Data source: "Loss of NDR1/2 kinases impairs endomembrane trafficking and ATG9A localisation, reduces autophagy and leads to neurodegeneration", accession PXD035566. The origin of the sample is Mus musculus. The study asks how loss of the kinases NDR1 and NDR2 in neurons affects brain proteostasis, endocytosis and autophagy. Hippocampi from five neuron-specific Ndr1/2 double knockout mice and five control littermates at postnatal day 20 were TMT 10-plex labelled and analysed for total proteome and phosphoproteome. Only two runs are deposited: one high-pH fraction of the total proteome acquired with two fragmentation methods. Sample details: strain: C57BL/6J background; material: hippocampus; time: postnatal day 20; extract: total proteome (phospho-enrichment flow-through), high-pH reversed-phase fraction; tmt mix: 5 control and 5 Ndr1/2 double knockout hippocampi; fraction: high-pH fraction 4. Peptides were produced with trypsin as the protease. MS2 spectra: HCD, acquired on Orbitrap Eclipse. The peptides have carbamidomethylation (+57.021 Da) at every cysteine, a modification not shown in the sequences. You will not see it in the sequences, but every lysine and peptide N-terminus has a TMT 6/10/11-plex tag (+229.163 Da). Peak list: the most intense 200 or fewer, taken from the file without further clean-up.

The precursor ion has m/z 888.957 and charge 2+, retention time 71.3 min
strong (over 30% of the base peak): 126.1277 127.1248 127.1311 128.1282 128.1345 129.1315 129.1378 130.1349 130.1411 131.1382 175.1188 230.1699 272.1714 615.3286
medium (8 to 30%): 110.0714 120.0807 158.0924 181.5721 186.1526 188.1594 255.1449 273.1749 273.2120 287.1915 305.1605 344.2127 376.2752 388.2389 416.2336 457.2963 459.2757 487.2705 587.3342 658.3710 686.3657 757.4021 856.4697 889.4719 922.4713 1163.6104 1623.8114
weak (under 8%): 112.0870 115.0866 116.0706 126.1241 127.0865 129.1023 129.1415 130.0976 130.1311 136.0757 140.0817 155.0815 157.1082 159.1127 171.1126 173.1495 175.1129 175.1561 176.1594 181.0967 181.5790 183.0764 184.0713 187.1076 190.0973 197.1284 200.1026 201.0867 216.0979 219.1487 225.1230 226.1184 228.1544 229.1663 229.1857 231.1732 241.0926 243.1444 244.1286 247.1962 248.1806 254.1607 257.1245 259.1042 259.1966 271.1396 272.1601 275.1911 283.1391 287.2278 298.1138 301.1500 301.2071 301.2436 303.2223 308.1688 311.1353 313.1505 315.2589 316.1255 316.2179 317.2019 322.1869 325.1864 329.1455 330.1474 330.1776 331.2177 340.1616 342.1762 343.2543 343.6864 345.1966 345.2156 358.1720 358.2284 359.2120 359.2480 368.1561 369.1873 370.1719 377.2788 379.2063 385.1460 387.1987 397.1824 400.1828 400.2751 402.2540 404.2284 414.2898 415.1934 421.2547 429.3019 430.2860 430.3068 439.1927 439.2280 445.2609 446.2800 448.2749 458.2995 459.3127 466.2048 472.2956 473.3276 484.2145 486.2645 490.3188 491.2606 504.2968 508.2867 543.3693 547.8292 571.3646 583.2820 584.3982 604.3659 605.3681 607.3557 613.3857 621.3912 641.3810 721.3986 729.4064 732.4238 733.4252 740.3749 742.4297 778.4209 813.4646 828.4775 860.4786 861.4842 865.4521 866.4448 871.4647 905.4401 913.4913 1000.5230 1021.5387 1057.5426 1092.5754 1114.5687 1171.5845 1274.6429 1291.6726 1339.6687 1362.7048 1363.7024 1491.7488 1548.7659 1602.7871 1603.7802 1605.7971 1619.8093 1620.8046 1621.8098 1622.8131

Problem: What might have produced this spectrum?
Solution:
1) NLFQQQSSEVDPR | 99%

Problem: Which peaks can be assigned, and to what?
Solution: 175.1188 = y1, 272.1714 = y2, 387.1987 = y3, 486.2645 = y4, 344.2127 = b1, 457.2963 = b2, 604.3659 = b3, 732.4238 = b4, 860.4786 = b5, 1602.7871 = b12, 157.1082 = y1-H2O, 158.0924 = y1-NH3, 254.1607 = y2-H2O, 255.1449 = y2-NH3, 369.1873 = y3-H2O, 370.1719 = y3-NH3, 587.3342 = b3-NH3, 316.2179 = a1, 429.3019 = a2, 112.0870 = R-NH3 immonium, 120.0807 = F immonium, 230.1699 = whole tag, 126.1241 = reporter ion, 126.1277 = reporter ion, 127.1248 = reporter ion, 127.1311 = reporter ion, 128.1282 = reporter ion, 128.1345 = reporter ion, 129.1315 = reporter ion, 129.1378 = reporter ion, 129.1415 = reporter ion, 130.1311 = reporter ion, 130.1349 = reporter ion, 130.1411 = reporter ion, 131.1382 = reporter ion, 231.1732 = whole tag isotope, 273.1749 = y2 isotope, 345.2156 = b1 isotope, 430.3068 = a2 isotope, 458.2995 = b2 isotope, 605.3681 = b3 isotope, 733.4252 = b4 isotope, 1603.7802 = b12 isotope